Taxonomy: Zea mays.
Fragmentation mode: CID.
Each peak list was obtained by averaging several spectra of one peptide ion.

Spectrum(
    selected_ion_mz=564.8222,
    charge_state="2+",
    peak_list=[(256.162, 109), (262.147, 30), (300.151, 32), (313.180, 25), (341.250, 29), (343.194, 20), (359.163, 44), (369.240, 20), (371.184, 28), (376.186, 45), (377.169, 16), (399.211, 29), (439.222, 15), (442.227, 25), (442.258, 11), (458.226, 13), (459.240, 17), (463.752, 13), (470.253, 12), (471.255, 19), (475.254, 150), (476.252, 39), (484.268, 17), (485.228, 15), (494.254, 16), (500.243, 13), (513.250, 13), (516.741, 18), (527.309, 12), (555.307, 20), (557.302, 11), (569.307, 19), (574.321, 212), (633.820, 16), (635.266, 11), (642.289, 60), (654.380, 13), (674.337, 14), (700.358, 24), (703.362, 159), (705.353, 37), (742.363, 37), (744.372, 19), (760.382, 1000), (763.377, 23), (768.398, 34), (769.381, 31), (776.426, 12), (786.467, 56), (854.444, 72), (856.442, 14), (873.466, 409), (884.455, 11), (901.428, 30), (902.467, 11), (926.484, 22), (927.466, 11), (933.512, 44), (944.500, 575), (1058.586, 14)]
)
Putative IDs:
* AIALGEVVNSR (99%)
Modified residues: none; Elemental formula: C48H85N15O16; Monoisotopic mass: 1127.6299 Da; Share of listed intensity explained: 79%; Bonds covered: 8 of 10
Peak labels: 760.382 y7; 944.500 y9; 873.466 y8; 574.321 y5; 703.362 y6; 475.254 y4; 256.162 b3; 376.186 y3; 359.163 y3-NH3; 476.252 y4 isotope; 300.151 int(LGE); 262.147 y2; 341.250 a4; 399.211 int(LGEV); 371.184 int(ALGE); 313.180 int(VVN); 442.227 int(EVVN); 926.484 y9-H2O; 369.240 b4; 555.307 b6; 856.442 y8-NH3; 458.226 y4-NH3; 463.752 y9-H2O++; 527.309 a6; 927.466 y9-NH3